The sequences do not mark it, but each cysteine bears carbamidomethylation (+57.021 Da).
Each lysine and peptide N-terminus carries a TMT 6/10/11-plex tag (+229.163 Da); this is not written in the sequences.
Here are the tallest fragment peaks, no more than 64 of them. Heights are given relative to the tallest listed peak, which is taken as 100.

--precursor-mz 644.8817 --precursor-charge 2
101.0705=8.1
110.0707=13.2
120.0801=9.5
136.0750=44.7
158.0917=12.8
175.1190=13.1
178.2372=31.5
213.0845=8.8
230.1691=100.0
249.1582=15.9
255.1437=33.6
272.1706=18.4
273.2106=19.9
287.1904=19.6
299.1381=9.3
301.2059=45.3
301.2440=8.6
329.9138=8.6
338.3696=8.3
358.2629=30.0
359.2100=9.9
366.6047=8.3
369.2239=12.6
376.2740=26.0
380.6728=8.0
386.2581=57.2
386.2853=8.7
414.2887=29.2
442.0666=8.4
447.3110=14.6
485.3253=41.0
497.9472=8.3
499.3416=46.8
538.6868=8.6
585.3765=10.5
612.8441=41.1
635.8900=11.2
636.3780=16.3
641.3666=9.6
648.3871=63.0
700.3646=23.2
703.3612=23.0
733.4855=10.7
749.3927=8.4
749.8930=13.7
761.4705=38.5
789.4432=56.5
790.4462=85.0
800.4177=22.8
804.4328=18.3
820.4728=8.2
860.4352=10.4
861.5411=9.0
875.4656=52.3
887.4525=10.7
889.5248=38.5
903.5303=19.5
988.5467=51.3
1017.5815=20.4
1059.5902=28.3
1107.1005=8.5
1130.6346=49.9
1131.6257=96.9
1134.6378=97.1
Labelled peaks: immonium Q 101.07, immonium Y 136.08, y1-NH3+ 158.09, y1+ 175.12, whole tag 230.17, y2-NH3+ 255.14, y2+ 272.17, a1+ 273.21, b1+ 301.21, b2+ 414.29, b3+ 485.33, y5+ 641.37, b4+ 648.39, b5+ 761.47, y6+ 804.43, y7+ 875.47, b6+ 889.52, y8+ 988.55, b7+ 1017.58
First choice: AIAYLQQPR (confidence 99%)
Mods: only the fixed ones; Formula: C56[13C]4H98N15[15N]O15; Calculated monoisotopic mass: 1287.7502 Da; Explained intensity: 39%; From protein: Trifunctional purine biosynthetic protein adenosine-3 (GART, A0ABI7YY15); Organism: Felis catus; Residues whose order the peaks leave open: none

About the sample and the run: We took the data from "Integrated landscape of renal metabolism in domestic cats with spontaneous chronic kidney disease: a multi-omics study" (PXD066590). organism=Felis catus. Sample conditions: material: kidney medulla. Proteolysis was carried out with trypsin. For these measurements the instrument was Orbitrap Fusion Lumos.